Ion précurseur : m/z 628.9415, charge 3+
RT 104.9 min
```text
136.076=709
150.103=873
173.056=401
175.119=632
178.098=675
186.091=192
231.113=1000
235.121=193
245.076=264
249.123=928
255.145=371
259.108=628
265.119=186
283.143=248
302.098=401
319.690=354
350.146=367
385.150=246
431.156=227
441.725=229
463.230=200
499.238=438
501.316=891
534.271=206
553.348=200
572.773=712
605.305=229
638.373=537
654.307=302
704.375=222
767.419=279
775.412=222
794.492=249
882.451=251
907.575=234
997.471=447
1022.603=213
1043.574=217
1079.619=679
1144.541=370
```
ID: EFGDEYFDDEHGGVLR
Assignment confidence: 99%
Calculated mass: 1883.7962 Da | Bond coverage: 8 of 15 | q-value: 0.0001 | Precursor neutral mass: 1883.803 Da | Order not fixed by the main ion series: E1-E5, G12-L15
Explained peaks: 136.076 -> Y immonium, 173.056 -> int. GD, 175.119 -> y1, 245.076 -> int. DE, 249.123 -> a2, 259.108 -> b2-H2O, 302.098 -> int. GDE, 319.690 -> y6++, 431.156 -> b4-H2O, 441.725 -> y8++, 499.238 -> y9++, 501.316 -> y5, 572.773 -> y10++, 638.373 -> y6, 654.307 -> y11++, 767.419 -> y7, 882.451 -> y8, 997.471 -> y9, 1144.541 -> y10

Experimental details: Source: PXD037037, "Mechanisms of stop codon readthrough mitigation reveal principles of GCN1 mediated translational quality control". Species listed for the study: Caenorhabditis elegans and Homo sapiens. Peptides were generated by digestion with trypsin. Fragmentation by HCD; spectra measured on Q Exactive HF.